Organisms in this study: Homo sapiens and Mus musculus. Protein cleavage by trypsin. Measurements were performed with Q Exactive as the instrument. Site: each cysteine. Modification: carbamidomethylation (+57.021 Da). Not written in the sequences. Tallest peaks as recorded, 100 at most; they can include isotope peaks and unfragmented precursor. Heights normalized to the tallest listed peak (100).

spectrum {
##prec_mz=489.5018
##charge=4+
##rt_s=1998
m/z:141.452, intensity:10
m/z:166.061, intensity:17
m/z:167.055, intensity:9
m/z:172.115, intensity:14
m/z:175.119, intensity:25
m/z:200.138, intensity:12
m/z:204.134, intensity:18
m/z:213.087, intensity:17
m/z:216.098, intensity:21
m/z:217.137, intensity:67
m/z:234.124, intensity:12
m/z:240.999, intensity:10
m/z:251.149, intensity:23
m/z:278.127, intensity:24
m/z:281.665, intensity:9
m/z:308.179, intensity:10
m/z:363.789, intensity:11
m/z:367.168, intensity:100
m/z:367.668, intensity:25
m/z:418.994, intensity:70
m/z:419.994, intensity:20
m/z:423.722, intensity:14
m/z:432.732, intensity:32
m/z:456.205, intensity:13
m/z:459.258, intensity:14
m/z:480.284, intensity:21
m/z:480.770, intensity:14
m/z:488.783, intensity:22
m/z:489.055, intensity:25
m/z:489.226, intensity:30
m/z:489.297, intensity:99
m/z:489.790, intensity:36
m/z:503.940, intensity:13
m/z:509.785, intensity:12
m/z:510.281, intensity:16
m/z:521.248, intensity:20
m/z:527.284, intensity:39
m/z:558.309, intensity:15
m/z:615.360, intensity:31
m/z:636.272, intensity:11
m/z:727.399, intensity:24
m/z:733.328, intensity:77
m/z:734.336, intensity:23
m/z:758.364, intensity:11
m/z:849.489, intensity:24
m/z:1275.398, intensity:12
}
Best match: SQPDPVDTPTSSKPQSKR
Conf.: 0.90
Mods: none
Molecular formula: C81H135N25O31
Monoisotopic mass: 1953.9756 Da
Intensity explained: 11%
Cleavages seen: 6 of 17
Source protein: Proliferation marker protein Ki-67 (MKI67, P46013)
Protein's organism: Homo sapiens
Measured neutral mass: 1953.978 Da
Residues the ladder does not order: S1-Q2, P3-T8, S11-K13, P14-K17
Peak assignments: 175.119: y1, 615.360: y5, 308.179: y5++, 459.258: y8++, 509.785: y9++, 558.309: y10++, 216.098: b2